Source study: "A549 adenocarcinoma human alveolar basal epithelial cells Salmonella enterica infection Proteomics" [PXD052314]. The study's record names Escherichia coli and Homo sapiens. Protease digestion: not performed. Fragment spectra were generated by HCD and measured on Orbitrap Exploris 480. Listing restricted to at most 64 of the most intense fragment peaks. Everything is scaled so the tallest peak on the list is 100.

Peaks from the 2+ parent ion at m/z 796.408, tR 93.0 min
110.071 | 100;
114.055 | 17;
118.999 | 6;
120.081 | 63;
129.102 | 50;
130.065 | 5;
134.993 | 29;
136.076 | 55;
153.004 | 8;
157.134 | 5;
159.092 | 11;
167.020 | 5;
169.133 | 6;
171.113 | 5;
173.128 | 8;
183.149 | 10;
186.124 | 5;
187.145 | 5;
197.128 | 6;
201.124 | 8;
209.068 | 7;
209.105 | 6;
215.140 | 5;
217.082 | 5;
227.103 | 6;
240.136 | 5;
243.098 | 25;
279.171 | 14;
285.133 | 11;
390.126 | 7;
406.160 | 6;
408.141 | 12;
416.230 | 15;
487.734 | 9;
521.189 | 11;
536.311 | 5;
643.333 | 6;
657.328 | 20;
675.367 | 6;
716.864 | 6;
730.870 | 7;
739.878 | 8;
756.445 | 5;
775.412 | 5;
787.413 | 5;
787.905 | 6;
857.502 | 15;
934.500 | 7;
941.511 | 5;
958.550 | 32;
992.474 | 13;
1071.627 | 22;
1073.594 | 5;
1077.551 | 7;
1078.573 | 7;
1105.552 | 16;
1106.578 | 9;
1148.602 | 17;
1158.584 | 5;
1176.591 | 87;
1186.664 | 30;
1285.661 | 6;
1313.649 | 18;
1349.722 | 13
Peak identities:
  279.17 y2 +FL
  416.23 y3 +H
  756.45 y6 +RIA
  857.50 y7 +T
  958.55 y8 +T
  1071.63 y9 +L
  536.31 y9(2+)
  1186.66 y10 +D
  1349.72 y11 +Y
  675.37 y11(2+)
  739.88 y12(2+) +E
  114.06 b1 +[Acetyl]-A
  243.10 b2 +E
  406.16 b3 +Y
  521.19 b4 +D
  992.47 b8
  1105.55 b9 +I
  1176.59 b10 +A
  1313.65 b11 +H
  657.33 b11(2+)
  730.87 b12(2+) +F
  941.51 y8-NH3
  487.73 b8-H2O(2+)
  1158.58 b10-H2O
  1077.55 a9
  1148.60 a10
  1285.66 a11
  787.41 p-H2O(2+)
  787.91 p-NH3(2+)
  187.15 LT-CO internal
  197.13 LT-H2O internal
  209.11 AH internal
  215.14 LT internal
  285.13 HF internal
  408.14 EYD internal
  110.07 Imm-H
  120.08 Imm-F
  136.08 Imm-Y
Leading candidate: [Acetyl]-AEYDLTTRIAHFL
Confidence: confident
Elemental formula: C73H110N18O22 | Cleavages seen: 12 of 12 | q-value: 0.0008 | Taxon: Homo sapiens | Residues whose order the peaks leave open: none